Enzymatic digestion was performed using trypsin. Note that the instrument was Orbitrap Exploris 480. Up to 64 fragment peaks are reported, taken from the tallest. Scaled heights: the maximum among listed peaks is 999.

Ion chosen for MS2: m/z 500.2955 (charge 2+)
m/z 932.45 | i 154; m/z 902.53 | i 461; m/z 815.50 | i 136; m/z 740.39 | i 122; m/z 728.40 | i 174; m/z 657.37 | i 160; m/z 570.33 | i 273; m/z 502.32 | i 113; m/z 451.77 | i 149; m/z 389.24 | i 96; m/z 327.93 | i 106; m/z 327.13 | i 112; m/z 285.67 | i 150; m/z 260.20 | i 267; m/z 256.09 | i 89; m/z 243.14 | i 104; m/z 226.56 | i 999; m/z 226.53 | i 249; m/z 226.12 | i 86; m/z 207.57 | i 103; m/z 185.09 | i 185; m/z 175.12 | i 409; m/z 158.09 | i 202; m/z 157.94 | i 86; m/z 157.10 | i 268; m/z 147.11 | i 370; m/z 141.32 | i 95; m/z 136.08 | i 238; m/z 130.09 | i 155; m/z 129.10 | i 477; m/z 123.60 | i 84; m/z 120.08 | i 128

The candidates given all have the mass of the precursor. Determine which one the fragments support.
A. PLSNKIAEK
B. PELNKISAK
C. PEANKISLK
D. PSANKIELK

D = PSANKIELK.

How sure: secure
Ion assignments: y1+ (147.11) | y2+ (260.20) | y3+ (389.24) | y4+ (502.32) | y7+ (815.50) | y8+ (902.53) | y8++ (451.77) | b2+ (185.09) | b7+ (740.39) | y1-H2O+ (129.10) | y1-NH3+ (130.09) | a2+ (157.10)